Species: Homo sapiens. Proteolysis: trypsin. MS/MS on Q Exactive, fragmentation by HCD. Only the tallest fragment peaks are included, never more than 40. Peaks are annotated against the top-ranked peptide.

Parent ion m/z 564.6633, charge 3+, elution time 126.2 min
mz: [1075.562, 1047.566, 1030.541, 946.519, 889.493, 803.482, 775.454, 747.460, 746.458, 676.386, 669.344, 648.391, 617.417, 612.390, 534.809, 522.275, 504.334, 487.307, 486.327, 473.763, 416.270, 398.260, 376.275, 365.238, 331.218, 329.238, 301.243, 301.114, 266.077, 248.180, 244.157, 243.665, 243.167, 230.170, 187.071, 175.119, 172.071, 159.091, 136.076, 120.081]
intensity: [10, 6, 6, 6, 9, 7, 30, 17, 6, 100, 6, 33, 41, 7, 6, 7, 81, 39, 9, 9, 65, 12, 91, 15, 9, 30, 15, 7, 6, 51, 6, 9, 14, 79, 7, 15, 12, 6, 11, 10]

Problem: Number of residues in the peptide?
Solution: Its length is 11 residues.

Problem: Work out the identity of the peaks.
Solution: 376.275 y1 +K(tmt), 504.334 y2 +Q, 617.417 y3 +I, 746.458 y4 +E, 803.482 y5 +G, 329.238 b1 +(tmt)-V, 416.270 b2 +S, 676.386 b4 +PY, 775.454 b5 +V, 889.493 b6 +N, 946.519 b7 +G, 1075.562 b8 +E, 486.327 y2-H2O, 487.307 y2-NH3, 244.157 y2-NH3²⁺, 398.260 b2-H2O, 301.243 a1, 648.391 a4, 747.460 a5, 1047.566 a8, 172.071 int NG, 187.071 int GE, 301.114 int NGE, 136.076 imm(Y), 230.170 intact tag

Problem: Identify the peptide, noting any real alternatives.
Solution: (tmt)-VSPYVNGEIQK(tmt)
Match confidence: 0.99

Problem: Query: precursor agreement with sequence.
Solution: Against the calculated m/z of 564.6626, the error is +1.2 ppm.

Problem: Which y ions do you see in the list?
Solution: y1, y2, y3, y4 and y5.

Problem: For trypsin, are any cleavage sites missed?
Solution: The peptide contains none.

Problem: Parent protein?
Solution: Interferon-induced 35 kDa protein (IFI35, P80217), residues 211 to 221.